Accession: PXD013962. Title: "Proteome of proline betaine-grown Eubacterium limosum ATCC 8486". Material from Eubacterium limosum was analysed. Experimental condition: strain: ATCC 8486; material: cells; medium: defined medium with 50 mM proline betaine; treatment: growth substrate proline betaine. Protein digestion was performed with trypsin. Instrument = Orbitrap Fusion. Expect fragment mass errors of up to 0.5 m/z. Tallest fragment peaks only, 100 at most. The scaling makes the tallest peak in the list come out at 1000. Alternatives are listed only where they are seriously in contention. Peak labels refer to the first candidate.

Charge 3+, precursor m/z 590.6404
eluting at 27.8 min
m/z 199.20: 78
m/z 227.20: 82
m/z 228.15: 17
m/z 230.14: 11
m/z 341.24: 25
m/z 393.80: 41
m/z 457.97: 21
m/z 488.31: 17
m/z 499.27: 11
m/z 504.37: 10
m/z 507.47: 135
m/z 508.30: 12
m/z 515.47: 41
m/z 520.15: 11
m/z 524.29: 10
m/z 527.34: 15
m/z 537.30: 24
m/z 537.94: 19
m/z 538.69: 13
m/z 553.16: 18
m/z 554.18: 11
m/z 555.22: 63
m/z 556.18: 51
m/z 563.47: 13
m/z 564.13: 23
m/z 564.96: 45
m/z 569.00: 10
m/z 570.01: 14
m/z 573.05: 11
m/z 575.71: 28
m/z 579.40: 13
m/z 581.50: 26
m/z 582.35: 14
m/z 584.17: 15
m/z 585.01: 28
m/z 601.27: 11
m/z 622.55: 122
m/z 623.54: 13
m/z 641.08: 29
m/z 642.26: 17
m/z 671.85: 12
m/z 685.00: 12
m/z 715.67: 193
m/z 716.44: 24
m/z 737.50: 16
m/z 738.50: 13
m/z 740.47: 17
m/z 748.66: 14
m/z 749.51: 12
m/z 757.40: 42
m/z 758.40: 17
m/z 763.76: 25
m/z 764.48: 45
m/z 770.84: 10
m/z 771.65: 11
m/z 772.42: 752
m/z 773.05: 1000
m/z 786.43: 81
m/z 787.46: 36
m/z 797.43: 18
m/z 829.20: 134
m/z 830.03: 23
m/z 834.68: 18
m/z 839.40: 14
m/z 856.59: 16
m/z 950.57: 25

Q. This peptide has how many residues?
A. 15 residues.

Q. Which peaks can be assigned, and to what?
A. 786.43 = y7; 393.80 = y7^2+; 457.97 = y8^2+ +K; 507.47 = y9^2+ +V; 564.96 = y10^2+ +D; 622.55 = y11^2+ +D; 715.67 = y12^2+ +W; 772.42 = y13^2+ +N; 515.47 = y13^3+; 829.20 = y14^2+ +L; 227.20 = b2 +LL; 341.24 = b3 +N; 757.40 = b6 +WDD; 199.20 = a2; 758.40 = b6 isotope; 787.46 = y7 isotope

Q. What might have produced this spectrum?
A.
* LLNWDDVKPGENIEK (near certain)

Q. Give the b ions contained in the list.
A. b2, b3 and b6.

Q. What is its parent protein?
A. Methyltransferase domain-containing protein (B2M23_06905, A0AAC9QTH9), residues 114 to 128 (not unique: other genes encoding it, 2).

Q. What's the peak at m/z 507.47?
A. Assignment for m/z 507.47: y9^2+, i.e. the last 9 residues (VKPGENIEK), charge 2+.

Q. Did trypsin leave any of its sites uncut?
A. It has none.